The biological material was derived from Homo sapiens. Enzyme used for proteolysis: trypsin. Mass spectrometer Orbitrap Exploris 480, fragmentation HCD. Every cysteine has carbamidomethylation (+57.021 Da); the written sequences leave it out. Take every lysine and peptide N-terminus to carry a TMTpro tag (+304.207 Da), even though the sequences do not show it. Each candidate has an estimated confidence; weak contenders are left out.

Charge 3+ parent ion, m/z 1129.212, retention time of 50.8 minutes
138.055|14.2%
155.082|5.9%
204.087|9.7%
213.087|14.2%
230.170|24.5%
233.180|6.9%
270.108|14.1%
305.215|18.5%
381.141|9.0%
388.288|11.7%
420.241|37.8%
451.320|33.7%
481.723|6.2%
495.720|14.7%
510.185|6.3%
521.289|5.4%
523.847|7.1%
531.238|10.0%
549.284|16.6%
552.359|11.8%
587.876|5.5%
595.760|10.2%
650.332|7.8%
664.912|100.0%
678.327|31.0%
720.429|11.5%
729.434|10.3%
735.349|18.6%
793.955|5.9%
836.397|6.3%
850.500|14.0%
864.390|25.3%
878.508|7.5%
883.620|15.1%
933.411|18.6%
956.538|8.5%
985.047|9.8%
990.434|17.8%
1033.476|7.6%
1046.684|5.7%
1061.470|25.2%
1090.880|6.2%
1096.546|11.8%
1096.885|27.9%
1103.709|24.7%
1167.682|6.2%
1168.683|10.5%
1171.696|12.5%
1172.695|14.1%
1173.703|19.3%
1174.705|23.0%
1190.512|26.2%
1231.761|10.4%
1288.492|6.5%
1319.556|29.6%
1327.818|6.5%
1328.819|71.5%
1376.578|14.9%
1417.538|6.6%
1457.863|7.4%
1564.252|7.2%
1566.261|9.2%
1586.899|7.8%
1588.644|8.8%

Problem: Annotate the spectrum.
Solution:
internal GP: 155.082
internal PD: 213.087
internal GPD: 270.108
tag ion: 305.215
b1: 420.241
y1: 451.320
a2: 521.289
y3++: 523.847
b2: 549.284
y4++: 552.359
y5++: 587.876
a3: 650.332
y7++: 664.912
b3: 678.327
y8-H2O++: 720.429
y8++: 729.434
b4: 735.349
y9++: 793.955
a5: 836.397
y10++: 850.500
b5: 864.390
internal PGAGYK: 878.508
y2: 883.620
b6-H3PO4: 933.411
y12++: 956.538
y13++: 985.047
b7-H3PO4: 990.434
y3: 1046.684
b8-H3PO4: 1061.470
prec-H3PO4+++: 1096.546
prec-H3PO4+++ isotope: 1096.885
y4: 1103.709
b9-H3PO4: 1190.512
y6: 1231.761
b9: 1288.492
b10-H3PO4: 1319.556
y7: 1328.819
b11-H3PO4: 1376.578
b10: 1417.538
y8: 1457.863
y9: 1586.899
b13-H3PO4: 1588.644

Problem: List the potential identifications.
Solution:
* DEEGES[Phospho]GAEEGPDLEEPGAGYKK | 99%